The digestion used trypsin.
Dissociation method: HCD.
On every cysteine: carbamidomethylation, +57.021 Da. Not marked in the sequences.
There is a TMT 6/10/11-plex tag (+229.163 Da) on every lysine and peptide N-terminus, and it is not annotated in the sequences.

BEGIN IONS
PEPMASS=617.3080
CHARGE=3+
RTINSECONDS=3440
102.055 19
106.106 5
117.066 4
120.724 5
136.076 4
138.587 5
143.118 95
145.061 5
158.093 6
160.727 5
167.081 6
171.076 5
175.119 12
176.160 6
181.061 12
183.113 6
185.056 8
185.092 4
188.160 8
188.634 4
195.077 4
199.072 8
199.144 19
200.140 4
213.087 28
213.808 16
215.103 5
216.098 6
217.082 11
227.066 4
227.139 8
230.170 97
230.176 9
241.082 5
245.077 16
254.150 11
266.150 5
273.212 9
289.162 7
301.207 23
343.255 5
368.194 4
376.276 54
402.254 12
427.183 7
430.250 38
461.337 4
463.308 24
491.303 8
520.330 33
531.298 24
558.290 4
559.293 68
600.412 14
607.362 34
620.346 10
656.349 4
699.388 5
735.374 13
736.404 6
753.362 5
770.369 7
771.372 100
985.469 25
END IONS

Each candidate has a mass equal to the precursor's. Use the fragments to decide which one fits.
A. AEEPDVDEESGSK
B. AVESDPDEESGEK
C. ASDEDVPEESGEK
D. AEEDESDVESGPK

It's A: AEEPDVDEESGSK.

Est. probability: 99%
Fragment matches:
mz,ion
102.055,imm(E)
117.066,int SG-CO
145.061,int SG
185.092,int PD-CO
199.072,int ES-H2O
213.087,int PD
215.103,int DV
217.082,int ES
227.066,int DE-H2O
230.170,cleaved tag
245.077,int DE
273.212,a1
301.207,b1
376.276,y1
402.254,a2
427.183,int PDVD
430.250,b2
463.308,y2
520.330,y3
531.298,a3
559.293,b3
607.362,y4
656.349,b4
736.404,y5
753.362,b5-H2O
771.372,b5
985.469,b7